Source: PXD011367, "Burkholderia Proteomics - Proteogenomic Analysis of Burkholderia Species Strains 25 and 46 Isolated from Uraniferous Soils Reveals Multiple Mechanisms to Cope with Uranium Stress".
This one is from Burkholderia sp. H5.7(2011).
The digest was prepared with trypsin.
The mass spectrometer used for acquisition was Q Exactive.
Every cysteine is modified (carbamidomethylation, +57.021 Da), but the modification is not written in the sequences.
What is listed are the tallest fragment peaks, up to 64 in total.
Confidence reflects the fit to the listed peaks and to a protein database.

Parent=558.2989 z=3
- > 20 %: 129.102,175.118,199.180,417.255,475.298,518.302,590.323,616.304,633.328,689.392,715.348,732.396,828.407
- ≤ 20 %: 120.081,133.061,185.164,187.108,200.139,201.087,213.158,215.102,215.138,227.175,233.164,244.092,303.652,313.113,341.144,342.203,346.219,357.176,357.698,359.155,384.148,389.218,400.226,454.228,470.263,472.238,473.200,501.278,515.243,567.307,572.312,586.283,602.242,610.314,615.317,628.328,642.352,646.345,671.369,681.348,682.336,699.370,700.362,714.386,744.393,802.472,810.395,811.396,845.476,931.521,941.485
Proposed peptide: LIDQSAAEIVDTAK(carb)R, probability 90%
Modifications: carbamylation on K14
Chemical formula: C70H121N21O26
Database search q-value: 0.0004
Protein: Small ribosomal subunit protein uS10 (rpsJ, A0A081V0Y7)
Precursor neutral mass: 1671.875 Da
Order taken from the database: S5-A6
Ions assigned:
y1 175.118
int(IV-CO) 185.164
int(VD-CO) 187.108
a2 199.180
int(AE) 201.087
int(IV) 213.158
int(VD) 215.102
b2 227.175
int(DQ) 244.092
b3 342.203
y2 346.219
int(IDQ) 357.176
y6-H2O^2 357.698
int(SAAE) 359.155
y3-NH3 400.226
y3 417.255
b4 470.263
y4-NH3 501.278
y4 518.302
b6-H2O 610.314
y5-H2O 615.317
y5-NH3 616.304
b6 628.328
y5 633.328
a7 671.369
b7-H2O 681.348
b7-NH3 682.336
b7 699.370
y6-H2O 714.386
y13-NH3^2 715.348
y6 732.396
b8-H2O 810.395
b8 828.407
y7 845.476
b9 941.485